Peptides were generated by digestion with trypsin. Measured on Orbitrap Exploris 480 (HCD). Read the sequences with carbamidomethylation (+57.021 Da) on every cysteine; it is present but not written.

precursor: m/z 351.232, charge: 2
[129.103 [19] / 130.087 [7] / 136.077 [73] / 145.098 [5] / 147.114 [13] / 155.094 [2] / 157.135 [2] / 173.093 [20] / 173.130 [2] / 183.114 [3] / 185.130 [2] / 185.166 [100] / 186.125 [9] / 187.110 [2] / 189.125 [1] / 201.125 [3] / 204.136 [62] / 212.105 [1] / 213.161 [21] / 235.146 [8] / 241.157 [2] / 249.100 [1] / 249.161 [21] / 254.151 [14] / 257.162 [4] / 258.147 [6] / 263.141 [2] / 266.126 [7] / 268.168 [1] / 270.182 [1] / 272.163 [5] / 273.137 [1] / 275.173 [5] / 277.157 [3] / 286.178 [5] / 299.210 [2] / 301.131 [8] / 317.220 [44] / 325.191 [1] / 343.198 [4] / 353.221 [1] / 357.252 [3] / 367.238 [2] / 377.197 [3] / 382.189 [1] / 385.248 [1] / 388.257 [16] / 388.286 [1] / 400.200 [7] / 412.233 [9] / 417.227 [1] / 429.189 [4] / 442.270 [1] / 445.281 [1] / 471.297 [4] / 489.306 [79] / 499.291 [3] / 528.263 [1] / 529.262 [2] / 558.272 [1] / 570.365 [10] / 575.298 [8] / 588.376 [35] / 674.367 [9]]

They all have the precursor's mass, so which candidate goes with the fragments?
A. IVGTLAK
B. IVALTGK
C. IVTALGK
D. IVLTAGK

The answer is IVTALGK, option C.

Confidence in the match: very strong
What each peak is: y1-H2O+ 129.103, y1-NH3+ 130.087, internal TA-CO 145.098, y1+ 147.114, internal AL-CO 157.135, internal TA 173.093, internal VT-CO 173.130, internal VT-H2O 183.114, internal AL 185.130, a2+ 185.166, y2-H2O+ 186.125, y2-NH3+ 187.110, internal VT 201.125, y2+ 204.136, b2+ 213.161, internal VTA-H2O 254.151, internal VTA 272.163, y6-NH3++ 286.178, y3-H2O+ 299.210, y3+ 317.220, internal TALG 343.198, a4+ 357.252, b4-H2O+ 367.238, b4+ 385.248, y4+ 388.257, y5-H2O+ 471.297, y5+ 489.306, y6-H2O+ 570.365, y6+ 588.376